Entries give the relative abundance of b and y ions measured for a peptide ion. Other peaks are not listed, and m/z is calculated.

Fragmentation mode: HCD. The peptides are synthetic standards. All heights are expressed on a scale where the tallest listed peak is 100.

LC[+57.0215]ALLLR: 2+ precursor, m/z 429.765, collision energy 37
175.119	42	y(1)
274.122	13	b(2)
288.203	12	y(2)
345.159	31	b(3)
401.287	19	y(3)
458.243	6	b(4)
514.371	35	y(4)
571.327	1	b(5)
585.408	100	y(5)
745.439	66	y(6)

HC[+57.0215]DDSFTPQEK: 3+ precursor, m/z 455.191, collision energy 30
147.113	20	y(1)
251.137	21	y(4) 2+
276.155	12	y(2)
298.097	22	b(2)
301.661	4	y(5) 2+
404.214	7	y(3)
413.124	8	b(3)
501.267	100	y(4)
528.151	32	b(4)
602.314	28	y(5)
615.183	49	b(5)
749.383	4	y(6)
762.251	18	b(6)

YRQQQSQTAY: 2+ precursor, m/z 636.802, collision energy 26
182.081	65	y(1)
253.118	78	y(2)
320.172	19	b(2)
354.166	35	y(3)
396.193	5	b(6) 2+
448.230	5	b(3)
460.223	23	b(7) 2+
482.225	11	y(4)
510.746	100	b(8) 2+
546.265	80	b(9) 2+
569.257	9	y(5)
576.289	27	b(4)
697.315	4	y(6)
704.347	72	b(5)
791.379	32	b(6)
919.438	95	b(7)
953.432	4	y(8)
1020.486	94	b(8)
1091.523	42	b(9)

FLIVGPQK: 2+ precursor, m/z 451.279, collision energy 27
147.113	12	y(1)
261.160	69	b(2)
275.171	2	y(2)
321.203	4	y(6) 2+
372.224	12	y(3)
374.244	13	b(3)
429.246	53	y(4)
473.312	2	b(4)
528.314	60	y(5)
641.398	100	y(6)
754.482	10	y(7)

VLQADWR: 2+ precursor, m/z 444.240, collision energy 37
175.119	14	y(1)
213.160	5	b(2)
341.218	1	b(3)
361.198	100	y(2)
476.225	5	y(3)
547.262	11	y(4)
675.321	25	y(5)
788.405	7	y(6)

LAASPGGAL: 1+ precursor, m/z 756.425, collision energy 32
132.102	1	y(1)
185.128	5	b(2)
203.139	1	y(2)
256.166	5	b(3)
260.160	2	y(3)
317.182	3	y(4)
343.198	4	b(4)
414.235	100	y(5)
440.250	1	b(5)
497.272	1	b(6)
501.267	15	y(6)
554.293	5	b(7)
572.304	1	y(7)
625.330	4	b(8)
643.341	1	y(8)